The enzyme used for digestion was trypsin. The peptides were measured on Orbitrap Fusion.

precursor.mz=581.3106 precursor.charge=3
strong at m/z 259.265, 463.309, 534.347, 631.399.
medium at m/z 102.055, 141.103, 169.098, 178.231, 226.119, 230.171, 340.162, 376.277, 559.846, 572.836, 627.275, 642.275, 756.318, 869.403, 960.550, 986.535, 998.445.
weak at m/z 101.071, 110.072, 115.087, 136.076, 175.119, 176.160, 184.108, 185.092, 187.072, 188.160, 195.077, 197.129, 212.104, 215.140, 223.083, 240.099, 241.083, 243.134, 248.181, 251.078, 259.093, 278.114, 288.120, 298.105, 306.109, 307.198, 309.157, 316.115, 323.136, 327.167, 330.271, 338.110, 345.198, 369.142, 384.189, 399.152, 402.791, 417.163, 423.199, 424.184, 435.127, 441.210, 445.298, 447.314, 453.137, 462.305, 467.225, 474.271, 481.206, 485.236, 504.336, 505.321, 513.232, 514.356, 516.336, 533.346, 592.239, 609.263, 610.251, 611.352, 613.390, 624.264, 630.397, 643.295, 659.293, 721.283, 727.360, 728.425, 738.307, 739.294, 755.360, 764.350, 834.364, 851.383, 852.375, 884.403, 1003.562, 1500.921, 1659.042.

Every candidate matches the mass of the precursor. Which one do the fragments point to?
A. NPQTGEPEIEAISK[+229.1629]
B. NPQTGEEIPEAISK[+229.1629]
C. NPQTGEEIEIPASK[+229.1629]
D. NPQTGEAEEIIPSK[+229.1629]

Chosen: C (NPQTGEEIEIPASK[+229.1629]).

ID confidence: 0.99
Explained peaks: 631.399 y4, 463.309 y2, 534.347 y3, 756.318 b7, 376.277 y1, 230.171 intact tag, 141.103 int PA-CO, 869.403 b8, 169.098 int PA, 102.055 Imm-E, 642.275 int PQTGEE, 226.119 int PQ, 340.162 b3, 998.445 b9, 627.275 b6, 441.210 b4, 738.307 b7-H2O, 327.167 int PQT, 516.336 y3-H2O, 513.232 int PQTGE, 307.198 y4-H2O++, 739.294 b7-NH3, 323.136 b3-NH3, 417.163 int TGEE, 243.134 int EI, 613.390 y4-H2O, 215.140 int EI-CO, 424.184 b4-NH3, 316.115 int GEE, 212.104 b2, 187.072 int GE, 610.251 b6-NH3, 101.071 Imm-Q, 609.263 b6-H2O, 852.375 b8-NH3, 309.157 int PQT-H2O, 481.206 b5-NH3, 195.077 b2-NH3, 423.199 b4-H2O, 288.120 int TGE, 445.298 y2-H2O, 184.108 a2, 298.105 int GEE-H2O, 259.093 int EE, 241.083 int EE-H2O, 384.189 int PQTG